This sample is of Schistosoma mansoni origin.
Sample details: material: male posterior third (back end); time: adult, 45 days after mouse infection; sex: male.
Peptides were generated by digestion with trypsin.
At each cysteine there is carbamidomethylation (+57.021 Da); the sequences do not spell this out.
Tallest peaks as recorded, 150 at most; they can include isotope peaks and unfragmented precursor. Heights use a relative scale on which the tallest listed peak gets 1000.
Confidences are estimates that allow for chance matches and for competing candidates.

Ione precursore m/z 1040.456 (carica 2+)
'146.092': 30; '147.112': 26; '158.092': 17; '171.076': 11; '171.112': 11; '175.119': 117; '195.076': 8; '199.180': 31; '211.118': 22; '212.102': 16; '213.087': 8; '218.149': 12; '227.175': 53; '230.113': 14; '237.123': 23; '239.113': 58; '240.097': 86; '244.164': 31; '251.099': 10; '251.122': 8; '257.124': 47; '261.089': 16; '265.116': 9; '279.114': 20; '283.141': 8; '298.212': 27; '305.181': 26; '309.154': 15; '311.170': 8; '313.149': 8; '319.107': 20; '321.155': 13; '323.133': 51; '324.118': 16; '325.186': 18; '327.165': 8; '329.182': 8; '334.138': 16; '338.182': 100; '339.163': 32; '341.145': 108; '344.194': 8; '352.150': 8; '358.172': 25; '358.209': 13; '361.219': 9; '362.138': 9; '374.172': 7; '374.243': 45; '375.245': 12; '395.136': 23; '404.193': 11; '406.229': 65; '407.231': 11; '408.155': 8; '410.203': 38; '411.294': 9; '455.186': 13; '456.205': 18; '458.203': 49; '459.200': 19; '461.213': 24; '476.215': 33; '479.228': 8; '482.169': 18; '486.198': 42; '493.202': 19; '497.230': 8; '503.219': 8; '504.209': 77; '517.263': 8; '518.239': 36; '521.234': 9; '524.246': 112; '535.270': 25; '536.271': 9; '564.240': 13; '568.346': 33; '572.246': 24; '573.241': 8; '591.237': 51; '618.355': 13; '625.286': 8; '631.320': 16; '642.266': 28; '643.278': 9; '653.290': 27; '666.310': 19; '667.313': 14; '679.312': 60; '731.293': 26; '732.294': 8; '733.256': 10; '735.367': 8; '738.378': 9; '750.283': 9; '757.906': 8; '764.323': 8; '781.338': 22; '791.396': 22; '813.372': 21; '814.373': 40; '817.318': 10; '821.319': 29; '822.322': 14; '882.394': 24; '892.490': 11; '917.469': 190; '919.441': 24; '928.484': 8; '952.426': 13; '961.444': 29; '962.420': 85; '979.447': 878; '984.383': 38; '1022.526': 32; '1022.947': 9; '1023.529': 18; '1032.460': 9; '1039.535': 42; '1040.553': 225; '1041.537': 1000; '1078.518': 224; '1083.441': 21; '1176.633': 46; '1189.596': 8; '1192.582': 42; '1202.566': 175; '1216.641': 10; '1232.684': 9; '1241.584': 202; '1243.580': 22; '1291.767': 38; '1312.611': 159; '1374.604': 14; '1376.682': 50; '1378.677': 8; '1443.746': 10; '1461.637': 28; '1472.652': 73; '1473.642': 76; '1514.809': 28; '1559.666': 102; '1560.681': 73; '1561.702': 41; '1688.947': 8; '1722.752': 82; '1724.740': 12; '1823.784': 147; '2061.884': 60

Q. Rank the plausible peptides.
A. QQTYSCAYVPTQEGEYR
Confidence in the match: very high
Next best: n/a

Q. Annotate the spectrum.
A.
| m/z | ion |
|---|---|
| 979.447 | y8 |
| 1078.518 | y9 |
| 1241.584 | y10 |
| 1312.611 | y11 |
| 1823.784 | y15 |
| 175.119 | y1 |
| 524.246 | y4 |
| 341.145 | b3-NH3 |
| 1559.666 | y13 |
| 338.182 | y2 |
| 240.097 | b2-NH3 |
| 962.420 | y8-NH3 |
| 1722.752 | y14 |
| 504.209 | b4-NH3 |
| 1560.681 | y13 M+1 |
| 1472.652 | y12 |
| 239.113 | b2-H2O |
| 591.237 | b5-NH3 |
| 257.124 | b2 |
| 984.383 | b8-H2O |
| 961.444 | y8-H2O |
| 821.319 | b7-H2O |
| 653.290 | y5 |
| 358.172 | b3 |
| 882.394 | y7 |
| 395.136 | CAY internal |
| 237.123 | TY-CO internal |
| 781.338 | y6 |
| 1083.441 | b9-H2O |
| 319.107 | SCA internal |
| 482.169 | YSCA internal |
| 456.205 | PTQE internal |
| 158.092 | y1-NH3 |
| 212.102 | QT-H2O internal |
| 334.138 | TYS-H2O internal |
| 309.154 | PTQ-H2O internal |
| 230.113 | QT internal |
| 822.322 | b7-H2O M+1 |
| 321.155 | y2-NH3 |
| 1724.740 | b15-H2O |
| 521.234 | b4 |
| 750.283 | b6-H2O |
| 265.116 | TY internal |
| 503.219 | b4-H2O |
| 327.165 | PTQ internal |
| 352.150 | TYS internal |
| 764.323 | y6-NH3 |

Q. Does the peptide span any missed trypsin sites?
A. There are none.

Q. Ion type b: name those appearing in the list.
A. b2, b3 and b4.

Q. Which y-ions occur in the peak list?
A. y1, y2, y4, y5, y6, y7, y8, y9, y10, y11, y12, y13, y14 and y15.